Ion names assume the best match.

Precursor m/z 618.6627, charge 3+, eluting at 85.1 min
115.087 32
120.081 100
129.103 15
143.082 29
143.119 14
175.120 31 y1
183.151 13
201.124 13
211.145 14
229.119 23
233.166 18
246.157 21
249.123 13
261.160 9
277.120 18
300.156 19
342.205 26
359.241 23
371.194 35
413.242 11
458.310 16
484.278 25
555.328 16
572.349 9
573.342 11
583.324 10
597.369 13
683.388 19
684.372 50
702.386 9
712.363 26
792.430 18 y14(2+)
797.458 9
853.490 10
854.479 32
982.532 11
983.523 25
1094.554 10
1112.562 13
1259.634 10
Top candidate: NGVTATDLVLTVTQMLR + a sodium ion in place of a proton (+21.982 Da) (site open) (0.20); AIRDVEIEHLKDM[Oxidation]LR (0.05); none of these (0.75)

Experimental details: Proteins were digested with trypsin. MS/MS fragmentation: HCD.